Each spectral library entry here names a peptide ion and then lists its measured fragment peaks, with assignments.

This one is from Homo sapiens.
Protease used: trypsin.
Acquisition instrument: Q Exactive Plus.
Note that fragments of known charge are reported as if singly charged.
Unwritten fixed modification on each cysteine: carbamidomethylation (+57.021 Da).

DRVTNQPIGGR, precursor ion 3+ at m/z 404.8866
101.071	7	immonium Q
102.899	2	?
110.072	11	?
116.975	3	?
120.081	4	?
127.112	13	?
129.066	2	?
129.102	20	?
130.086	3	?
130.747	2	?
136.076	93	?
147.113	14	?
149.023	13	?
155.082	2	?
157.013	3	?
158.093	3	y1-NH3
158.731	11	?
169.867	2	?
175.119	14	y1
183.149	10	?
207.113	48	?
215.114	2	y2-NH3
223.064	3	?
226.084	2	?
229.100	4	?
232.141	3	y2
235.107	26	?
240.252	2	?
245.008	2	?
250.152	25	y5++
260.198	6	?
272.136	7	b2
274.033	3	?
276.167	16	?
284.645	11	b5-H2O++
285.138	4	b5-NH3++
289.161	60	y3
307.925	4	?
343.212	3	a3
349.170	4	b6-NH3++
357.679	4	b6++
366.193	4	?
375.185	4	?
375.235	7	?
402.247	30	y4
409.615	6	?
446.272	25	?
472.249	16	b4
499.298	100	y5
534.302	3	?
535.008	6	?
549.290	3	?
563.303	3	?
567.308	3	?
575.315	81	?
586.293	38	b5
592.818	3	?
603.321	14	?
610.328	6	y6-NH3
634.950	5	?
646.351	43	?
686.355	7	a6
697.326	3	b6-NH3
714.351	29	b6
1100.570	53	?
Conf.: 99%

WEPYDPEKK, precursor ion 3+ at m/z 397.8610
103.662	1	?
110.071	3	?
112.087	2	?
113.306	1	?
120.081	24	?
129.102	22	y1-H2O
130.065	13	?
130.086	8	y1-NH3
132.081	18	?
136.076	17	immonium Y
143.118	5	?
144.080	2	?
147.112	10	y1
157.134	2	?
158.604	2	?
158.616	1	?
159.092	31	immonium W
160.043	1	?
160.076	1	?
170.060	48	?
173.128	5	?
175.119	14	?
183.112	7	?
186.124	1	?
187.087	2	?
199.107	2	?
200.142	1	?
201.123	3	?
216.102	15	?
217.136	1	?
219.149	18	?
225.101	2	?
227.102	3	?
233.129	8	?
242.150	8	y4-H2O++
242.643	1	y4-NH3++
247.144	4	?
249.159	1	?
255.149	6	?
271.107	4	?
272.174	6	?
275.206	3	y2
279.099	3	?
288.134	4	a2
299.102	9	?
316.128	4	b2
343.208	2	?
355.196	2	int PEK
375.234	2	?
376.150	14	int PYD
385.253	2	?
395.216	2	?
395.707	1	?
409.389	2	?
435.240	4	?
451.216	1	?
457.575	1	?
460.275	3	?
485.283	15	?
490.238	2	?
494.240	9	y8-H2O++
497.278	2	?
501.302	46	y4
538.295	1	?
545.270	2	?
549.280	27	?
605.330	1	?
616.325	8	y5
632.349	8	?
634.447	8	?
660.378	100	?
677.050	1	?
696.345	13	?
775.405	14	?
779.391	10	y6
876.445	25	y7
884.983	1	?
890.431	30	?
1003.510	73	?
1020.448	5	?
1058.521	7	?
1172.568	9	?
1174.553	7	?
1236.613	5	?
Conf.: 99%

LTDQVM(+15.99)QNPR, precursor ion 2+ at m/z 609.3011
129.102	12	?
142.122	8	?
147.113	9	?
148.431	8	?
149.257	9	?
158.610	16	?
158.622	12	?
187.145	54	a2
189.087	16	?
211.145	9	?
215.139	24	b2
221.085	13	?
225.043	22	?
239.095	12	?
272.171	61	y2
299.063	24	?
355.070	100	?
386.217	10	y3
409.411	14	?
413.773	10	?
435.712	9	?
487.976	9	?
502.234	11	y8++
514.275	27	y4
544.725	24	?
560.807	69	?
597.307	13	y5-CH4SO
600.283	10	?
621.193	9	?
634.470	42	?
661.309	94	y5
756.381	10	?
760.377	45	y6
888.449	10	?
939.458	15	y8-CH4SO
1003.464	88	y8
1238.910	10	?
Conf.: 99%

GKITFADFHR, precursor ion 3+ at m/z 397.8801
102.055	1	?
104.053	1	?
105.066	1	?
110.072	5	immonium H
120.081	53	immonium F
129.102	88	?
130.086	1	?
136.076	8	?
139.086	2	?
141.102	5	b3-H2O++
142.123	3	?
147.113	3	?
156.592	5	y2++
158.093	1	y1-NH3
158.688	3	?
169.097	7	b2-NH3
169.133	11	?
175.119	28	y1
183.149	28	?
186.124	29	b2
187.144	12	int IT-CO
191.118	3	?
197.128	29	int IT-H2O
197.165	1	?
200.139	2	?
203.121	4	?
205.117	1	?
207.113	18	?
211.144	21	?
215.139	8	int IT
221.128	25	int TF-CO
230.127	24	y3++
235.107	5	?
243.637	12	?
248.071	1	?
249.123	6	int TF
249.160	3	?
260.168	4	?
271.212	3	a3
281.197	8	b3-H2O
283.119	2	?
299.207	7	b3
310.212	4	?
312.178	19	y2
323.159	7	y5++
334.140	1	int FAD
344.159	1	?
344.198	2	int ITF-H2O
362.204	1	int ITF
370.186	3	?
400.257	5	b4
416.181	2	?
443.217	3	?
448.235	5	?
459.246	27	y3
459.700	9	?
486.267	100	?
494.754	2	y8-H2O++
519.324	1	?
529.317	1	b5-H2O
541.233	3	?
547.325	5	b5
558.243	4	?
561.320	16	?
563.283	4	?
574.273	38	y4
599.351	19	?
634.778	2	?
645.310	44	y5
671.331	4	?
696.404	48	?
733.383	5	b7
792.377	36	y6
831.357	1	?
875.411	5	y7-H2O
893.426	29	y7
894.417	6	?
1006.513	8	y8
1117.578	2	y9-NH3
1134.605	1	y9
Conf.: 99%